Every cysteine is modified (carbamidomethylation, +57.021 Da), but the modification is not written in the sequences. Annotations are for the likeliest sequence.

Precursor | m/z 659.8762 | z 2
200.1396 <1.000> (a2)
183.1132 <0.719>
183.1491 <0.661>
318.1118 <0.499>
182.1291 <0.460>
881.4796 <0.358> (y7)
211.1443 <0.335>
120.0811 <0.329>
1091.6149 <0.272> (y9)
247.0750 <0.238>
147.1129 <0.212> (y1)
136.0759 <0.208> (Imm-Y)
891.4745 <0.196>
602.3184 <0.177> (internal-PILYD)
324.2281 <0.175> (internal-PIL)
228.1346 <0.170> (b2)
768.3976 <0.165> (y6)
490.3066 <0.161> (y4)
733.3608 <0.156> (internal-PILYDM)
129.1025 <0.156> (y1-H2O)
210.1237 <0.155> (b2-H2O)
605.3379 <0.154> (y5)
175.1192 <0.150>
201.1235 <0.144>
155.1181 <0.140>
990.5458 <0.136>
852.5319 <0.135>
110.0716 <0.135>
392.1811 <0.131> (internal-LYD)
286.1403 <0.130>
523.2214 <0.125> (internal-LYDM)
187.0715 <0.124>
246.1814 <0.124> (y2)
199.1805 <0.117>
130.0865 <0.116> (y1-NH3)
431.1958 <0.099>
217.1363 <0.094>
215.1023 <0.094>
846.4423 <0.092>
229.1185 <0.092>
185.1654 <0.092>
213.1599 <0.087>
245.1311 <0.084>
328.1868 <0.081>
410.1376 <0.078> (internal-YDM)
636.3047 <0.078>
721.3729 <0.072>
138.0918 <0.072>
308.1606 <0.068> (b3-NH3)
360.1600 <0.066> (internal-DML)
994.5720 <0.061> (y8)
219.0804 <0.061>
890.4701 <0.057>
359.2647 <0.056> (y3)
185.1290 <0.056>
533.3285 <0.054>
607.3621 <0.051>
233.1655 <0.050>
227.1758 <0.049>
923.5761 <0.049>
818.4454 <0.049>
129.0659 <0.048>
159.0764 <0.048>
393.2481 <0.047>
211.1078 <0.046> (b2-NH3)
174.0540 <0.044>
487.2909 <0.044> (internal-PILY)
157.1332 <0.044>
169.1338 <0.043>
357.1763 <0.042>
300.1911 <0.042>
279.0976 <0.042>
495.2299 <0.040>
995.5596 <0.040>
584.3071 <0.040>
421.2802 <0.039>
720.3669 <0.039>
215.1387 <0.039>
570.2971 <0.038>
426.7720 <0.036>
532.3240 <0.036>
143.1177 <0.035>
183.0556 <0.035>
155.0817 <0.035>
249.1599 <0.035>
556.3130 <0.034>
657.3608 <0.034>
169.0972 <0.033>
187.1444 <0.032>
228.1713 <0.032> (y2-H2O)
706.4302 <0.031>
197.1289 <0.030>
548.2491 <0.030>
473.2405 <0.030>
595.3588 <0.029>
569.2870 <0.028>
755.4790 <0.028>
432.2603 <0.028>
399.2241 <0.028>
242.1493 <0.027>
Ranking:
  QVPILYDMLVK: 99%
Mods: none
Molecular formula: C62H103N13O16S
Calculated mass: 1317.7366 Da
Mass error: +0.9 ppm
Cleavages seen: 9 of 10
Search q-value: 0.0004
Measured neutral mass: 1317.738 Da
Cleavage: one end was not made by the enzyme
Order not shown by the fragments: Q1-V2

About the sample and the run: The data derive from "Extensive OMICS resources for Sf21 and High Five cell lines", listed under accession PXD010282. The study's record names Spodoptera frugiperda and Trichoplusia ni. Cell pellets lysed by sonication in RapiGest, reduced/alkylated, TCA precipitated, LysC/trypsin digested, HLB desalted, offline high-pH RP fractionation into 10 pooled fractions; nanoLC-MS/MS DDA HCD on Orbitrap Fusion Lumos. Recorded for this sample: strain: Sf21; material: cells; extract: tryptic peptides, high pH reversed-phase prefractionated; method: MaxQuant Andromeda peak list, HCD FTMS. Peptides were generated by digestion with trypsin. The software merged each recognised isotope cluster into one peak at charge 1.